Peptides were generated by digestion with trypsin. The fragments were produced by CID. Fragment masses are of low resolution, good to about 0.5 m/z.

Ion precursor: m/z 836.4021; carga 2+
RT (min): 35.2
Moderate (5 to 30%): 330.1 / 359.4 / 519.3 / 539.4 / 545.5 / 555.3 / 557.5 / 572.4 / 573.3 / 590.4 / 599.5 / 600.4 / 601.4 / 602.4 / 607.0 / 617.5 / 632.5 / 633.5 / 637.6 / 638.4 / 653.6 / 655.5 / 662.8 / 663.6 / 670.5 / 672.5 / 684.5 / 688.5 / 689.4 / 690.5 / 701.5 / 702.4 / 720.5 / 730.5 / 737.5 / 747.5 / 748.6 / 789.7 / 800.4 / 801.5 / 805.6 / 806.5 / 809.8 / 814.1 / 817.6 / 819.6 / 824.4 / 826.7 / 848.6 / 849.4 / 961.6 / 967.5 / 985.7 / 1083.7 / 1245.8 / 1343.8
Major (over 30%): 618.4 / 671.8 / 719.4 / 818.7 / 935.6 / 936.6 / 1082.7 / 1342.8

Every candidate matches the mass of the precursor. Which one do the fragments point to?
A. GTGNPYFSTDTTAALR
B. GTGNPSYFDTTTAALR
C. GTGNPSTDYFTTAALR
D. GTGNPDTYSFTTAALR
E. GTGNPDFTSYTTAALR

Which one? A, GTGNPYFSTDTTAALR. The number of matched b and y ions is 13 for A, 8 for B, 7 for C, 7 for D and 7 for E.

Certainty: 0.99
Fragment ions: y3 (359.4), y6 (632.5), y7 (747.5), y8 (848.6), y9 (935.6), y10 (1082.7), y11 (1245.8), y12 (1342.8), y12(2+) (671.8), b6 (590.4), b7 (737.5), b8 (824.4), y7-17 (730.5), b6-18 (572.4), b6-17 (573.3), b7-18 (719.4), b8-18 (806.5), y6 M+1 (633.5), y8 M+1 (849.4), y9 M+1 (936.6), y10 M+1 (1083.7), y12 M+1 (1343.8)